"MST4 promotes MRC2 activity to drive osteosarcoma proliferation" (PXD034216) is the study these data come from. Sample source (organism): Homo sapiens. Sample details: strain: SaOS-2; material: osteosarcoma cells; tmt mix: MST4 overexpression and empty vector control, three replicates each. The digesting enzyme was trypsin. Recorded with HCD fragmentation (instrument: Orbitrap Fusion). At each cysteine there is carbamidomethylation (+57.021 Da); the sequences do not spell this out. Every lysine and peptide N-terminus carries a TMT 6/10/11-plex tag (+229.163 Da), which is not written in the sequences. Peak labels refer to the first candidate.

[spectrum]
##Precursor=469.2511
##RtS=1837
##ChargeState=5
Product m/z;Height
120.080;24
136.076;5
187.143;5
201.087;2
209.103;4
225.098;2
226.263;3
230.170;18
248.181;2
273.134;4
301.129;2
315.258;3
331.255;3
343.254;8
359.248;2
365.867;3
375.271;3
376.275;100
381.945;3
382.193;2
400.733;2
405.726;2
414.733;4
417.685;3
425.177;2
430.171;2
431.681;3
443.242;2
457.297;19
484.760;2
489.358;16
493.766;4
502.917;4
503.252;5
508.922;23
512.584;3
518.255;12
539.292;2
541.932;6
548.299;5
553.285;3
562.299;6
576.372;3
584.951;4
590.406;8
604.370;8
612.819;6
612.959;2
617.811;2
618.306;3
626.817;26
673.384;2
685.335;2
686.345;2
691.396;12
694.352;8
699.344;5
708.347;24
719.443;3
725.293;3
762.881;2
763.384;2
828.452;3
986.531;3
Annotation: y1 +K 376.275, y2 +I 489.358, y3 +T 590.406, y4 +E 719.443, b1 +L 343.254, b2 +N 457.297, b3 +F 604.370, b4 +S 691.396, b5 +H 828.452, b5++ 414.733, b6++ +G 443.242, b7 +T 986.531, b7++ 493.766, b8++ +H 562.299, b9++ +E 626.817, b10++ +Y 708.347, b11+++ +H 518.255, b12+++ +A 541.932, b13+++ +E 584.951, y1-NH3 359.248, b4-H2O 673.384, b5-H2O++ 405.726, b7-H2O++ 484.760, b8-H2O++ 553.285, b9-H2O++ 617.811, b9-NH3++ 618.306, b10-H2O++ 699.344, a1 315.258, a3 576.372, internal AE 201.087, internal HA 209.103, internal SH 225.098, internal YH-CO 273.134, internal YH 301.129, internal GTHE 425.177, internal HEY 430.171, Imm-F 120.080, Imm-Y 136.076, tag ion 230.170
Best candidate: LNFSHGTHEYHAETIK, probability 0.99
Chemical formula: C100[13C]8H162N26[15N]2O30; Cleavages seen: 15 of 15; Species: Homo sapiens; Observed mass: 2341.219 Da